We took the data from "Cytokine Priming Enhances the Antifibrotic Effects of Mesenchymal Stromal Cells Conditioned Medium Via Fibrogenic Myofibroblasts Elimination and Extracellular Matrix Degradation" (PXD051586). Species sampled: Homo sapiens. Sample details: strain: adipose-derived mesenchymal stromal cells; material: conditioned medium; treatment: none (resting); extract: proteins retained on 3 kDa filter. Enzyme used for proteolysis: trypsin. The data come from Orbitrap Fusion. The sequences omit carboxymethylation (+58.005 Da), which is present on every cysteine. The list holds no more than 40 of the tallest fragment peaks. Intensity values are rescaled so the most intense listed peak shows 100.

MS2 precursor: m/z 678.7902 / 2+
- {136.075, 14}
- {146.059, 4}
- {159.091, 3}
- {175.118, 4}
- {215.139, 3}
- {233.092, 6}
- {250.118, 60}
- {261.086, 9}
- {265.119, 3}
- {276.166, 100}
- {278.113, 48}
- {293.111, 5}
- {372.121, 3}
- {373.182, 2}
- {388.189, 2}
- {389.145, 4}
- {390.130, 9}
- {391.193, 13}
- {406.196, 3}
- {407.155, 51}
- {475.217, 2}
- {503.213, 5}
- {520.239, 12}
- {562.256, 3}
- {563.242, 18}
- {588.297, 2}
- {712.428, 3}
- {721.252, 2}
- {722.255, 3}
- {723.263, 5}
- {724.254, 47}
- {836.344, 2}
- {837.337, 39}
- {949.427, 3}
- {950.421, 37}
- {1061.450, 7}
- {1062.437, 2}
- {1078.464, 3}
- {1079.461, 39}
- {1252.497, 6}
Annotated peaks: 136.075: Imm-Y, 175.118: y1, 250.118: a2, 261.086: b2-NH3, 265.119: internal YE-CO, 276.166: y2, 278.113: b2, 293.111: internal YE, 373.182: y3-H2O, 388.189: internal LLC, 389.145: b3-H2O, 390.130: b3-NH3, 391.193: y3, 406.196: internal YEL, 407.155: b3, 503.213: b4-NH3, 520.239: b4, 563.242: y5, 724.254: y6, 837.337: y7, 950.421: y8, 1061.450: y9-H2O, 1062.437: y9-NH3, 1079.461: y9
Ranking:
1. NYELLCGDN(+0.98)TR, probability 0.99
Calculated mass: 1355.5663 Da | Error: -0.4 ppm | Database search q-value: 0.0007 | Protein match: Serotransferrin (TF, Q29443) | Species: Bos taurus | Precursor neutral mass: 1355.566 Da | Order not shown by the fragments: N1-Y2, G7-D8